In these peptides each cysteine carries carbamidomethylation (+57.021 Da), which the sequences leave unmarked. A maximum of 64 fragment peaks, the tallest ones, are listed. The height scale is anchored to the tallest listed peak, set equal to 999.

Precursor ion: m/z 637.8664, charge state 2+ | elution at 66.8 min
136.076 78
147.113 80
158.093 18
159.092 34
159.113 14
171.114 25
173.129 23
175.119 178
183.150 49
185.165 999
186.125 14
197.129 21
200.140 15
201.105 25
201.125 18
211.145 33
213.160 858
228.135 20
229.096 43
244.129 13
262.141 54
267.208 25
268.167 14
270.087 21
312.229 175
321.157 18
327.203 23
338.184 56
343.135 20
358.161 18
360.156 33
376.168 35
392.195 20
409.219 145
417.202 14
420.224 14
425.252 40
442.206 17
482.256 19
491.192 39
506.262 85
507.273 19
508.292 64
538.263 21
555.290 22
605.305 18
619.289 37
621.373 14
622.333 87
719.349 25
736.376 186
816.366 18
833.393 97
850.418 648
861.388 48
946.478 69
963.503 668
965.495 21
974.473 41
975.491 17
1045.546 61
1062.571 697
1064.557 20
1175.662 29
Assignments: imm Y at 136.08, y1-NH3 at 158.09, int(VA) at 171.11, y1 at 175.12, a2 at 185.17, int(LN-CO) at 200.14, b2 at 213.16, int(LN) at 228.14, int(NN) at 229.10, b3 at 312.23, y2-NH3 at 321.16, int(VLN) at 327.20, y2 at 338.18, int(NNN) at 343.14, y3-NH3 at 392.20, y3 at 409.22, y7-NH3²⁺ at 417.20, int(NNNV) at 442.21, y8²⁺ at 482.26, y4 at 508.29, y5-NH3 at 605.31, y5 at 622.33, y6-NH3 at 719.35, y6 at 736.38, y7-NH3 at 833.39, y7 at 850.42, y8-NH3 at 946.48, y8 at 963.50, y9-NH3 at 1045.55, y9 at 1062.57, y10 at 1175.66
Best hit: VIVLNNNVAYR, near certain, 99%
Mods: none; Formula: C57H95N17O16; Calculated monoisotopic mass: 1273.7143 Da; Share of listed intensity explained: 85%; Backbone bonds with an ion: 10 of 10; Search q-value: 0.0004; Protein: Sphingomyelin phosphodiesterase (A0A8R1WGR6); Taxon: Bombyx mori; Residues the ladder does not order: none

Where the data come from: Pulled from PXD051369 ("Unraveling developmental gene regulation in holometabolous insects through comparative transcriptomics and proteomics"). Derived from Bombyx mori. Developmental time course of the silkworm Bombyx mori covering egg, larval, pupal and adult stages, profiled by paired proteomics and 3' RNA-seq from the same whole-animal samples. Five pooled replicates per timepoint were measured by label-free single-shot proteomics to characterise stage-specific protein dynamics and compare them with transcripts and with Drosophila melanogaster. Conditions of this sample: material: whole animal; time: pupa, day 3 post-pupation; stage: pupa. Proteins were proteolysed with trypsin. Acquisition details: instrument Orbitrap Exploris 480, fragmentation HCD.